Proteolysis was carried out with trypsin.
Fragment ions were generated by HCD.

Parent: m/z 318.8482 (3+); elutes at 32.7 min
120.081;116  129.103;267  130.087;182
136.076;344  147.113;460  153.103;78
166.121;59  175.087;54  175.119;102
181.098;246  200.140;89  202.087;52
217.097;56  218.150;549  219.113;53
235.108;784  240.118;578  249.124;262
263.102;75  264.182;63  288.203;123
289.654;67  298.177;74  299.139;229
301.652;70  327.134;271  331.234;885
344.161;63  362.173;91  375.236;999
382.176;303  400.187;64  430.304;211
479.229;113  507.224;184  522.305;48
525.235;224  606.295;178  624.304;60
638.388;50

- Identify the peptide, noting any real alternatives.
  YYTPVLAK [high]

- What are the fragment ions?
    147.113 y1
  218.150 y2
  331.234 y3
  166.121 y3^2+
  430.304 y4
  264.182 y5^2+
  327.134 b2
  525.235 b4
  624.304 b5
  129.103 y1-H2O
  130.087 y1-NH3
  200.140 y2-H2O
  507.224 b4-H2O
  606.295 b5-H2O
  299.139 a2
  400.187 a3
  298.177 int. TPV
  344.161 int. YTP-H2O
  362.173 int. YTP
  136.076 imm Y

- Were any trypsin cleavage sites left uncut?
  No missed sites.

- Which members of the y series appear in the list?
  y1, y2, y3, y4 and y5.